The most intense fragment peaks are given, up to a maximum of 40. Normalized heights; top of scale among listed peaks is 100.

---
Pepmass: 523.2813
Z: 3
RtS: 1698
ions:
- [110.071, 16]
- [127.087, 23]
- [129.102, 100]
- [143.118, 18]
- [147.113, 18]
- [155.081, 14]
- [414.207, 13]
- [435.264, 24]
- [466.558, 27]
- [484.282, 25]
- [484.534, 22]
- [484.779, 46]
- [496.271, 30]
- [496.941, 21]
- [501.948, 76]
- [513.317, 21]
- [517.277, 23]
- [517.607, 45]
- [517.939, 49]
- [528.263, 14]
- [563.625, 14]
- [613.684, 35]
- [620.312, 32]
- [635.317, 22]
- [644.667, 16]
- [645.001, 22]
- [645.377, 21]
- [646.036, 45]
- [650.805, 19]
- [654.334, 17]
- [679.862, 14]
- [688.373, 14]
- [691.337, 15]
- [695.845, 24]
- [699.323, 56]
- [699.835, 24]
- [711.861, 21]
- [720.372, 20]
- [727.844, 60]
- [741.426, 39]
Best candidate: KIRDVEKGFM(ox)SNK
Match confidence: 0.99
Runners-up: none found
Modified residues: oxidation on M10 | Molecular formula: C67H114N20O21S | Calculated monoisotopic mass: 1566.8188 Da | Precursor mass error: +2.1 ppm | From protein: Dynamin-2 (DNM2, P50570) | Protein positions: 571-583 | Protein's organism: Homo sapiens | Neutral mass: 1566.822 Da | Stretches of unproven order: I2-D4, V5-E6, G8-N12
Identified fragments: y1 = 147.11; y7++ = 414.21; y9++ = 528.26; y12++ = 720.37; b4 = 513.32; b6 = 741.43; b7++ = 435.26; y1-H2O = 129.10; y6-CH4SO = 635.32; y12-CH4SO++ = 688.37; y12-NH3++ = 711.86; parent-CH4SO+++ = 501.95; parent-H2O+++ = 517.28; parent-NH3+++ = 517.61; parent-NH3+++ isotope = 517.94

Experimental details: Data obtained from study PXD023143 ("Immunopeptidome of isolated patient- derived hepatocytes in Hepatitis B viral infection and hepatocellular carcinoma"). Sample source (organism): Homo sapiens. The sample: extract: HLA-I bound peptides (immunoprecipitation). Protease digestion: not performed. MS/MS on Orbitrap Fusion Lumos, fragmentation by HCD.